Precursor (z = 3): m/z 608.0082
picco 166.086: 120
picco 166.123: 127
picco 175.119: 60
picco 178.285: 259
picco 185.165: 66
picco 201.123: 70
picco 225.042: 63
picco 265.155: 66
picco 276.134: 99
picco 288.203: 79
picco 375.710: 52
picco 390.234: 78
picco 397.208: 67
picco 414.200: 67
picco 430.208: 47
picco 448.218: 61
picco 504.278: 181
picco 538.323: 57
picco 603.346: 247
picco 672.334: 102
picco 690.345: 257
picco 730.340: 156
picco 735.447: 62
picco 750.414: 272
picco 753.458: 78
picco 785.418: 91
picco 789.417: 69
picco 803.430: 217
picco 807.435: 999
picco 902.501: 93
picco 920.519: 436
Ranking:
* FQTAIELVIGFVNGSVK (99%)
Formula: C85H136N20O24 | Theoretical neutral mass: 1821.0036 Da | Source protein: ATP synthase subunit a (atpB, P0AB99) | Residues: 75-91 | Order not shown by the fragments: F1-Q2, T3-A4, I5-E6, G14-K17
Ions assigned: 807.44 y8; 920.52 y9; 750.41 y7; 690.35 b6; 603.35 y6; 803.43 b7; 504.28 y5; 672.33 b6-H2O; 276.13 b2; 902.50 b8; 785.42 b7-H2O; 390.23 y4; 448.22 b4; 375.71 y7++; 430.21 b4-H2O

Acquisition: The sample analysed here came from Escherichia coli. Conditions of this sample: run type: fraction series; strain: K12; material: affinity pull-down eluate from cell lysate; genotype: SPA-tagged yacL; treatment: anti-FLAG pull-down, bait YacL; extract: sulfo-SDA crosslinked tryptic peptides, peptide size exclusion fraction; fraction: SEC fraction 08. Enzymatic digestion was performed using trypsin. Mass spectrometer used: Orbitrap Fusion Lumos.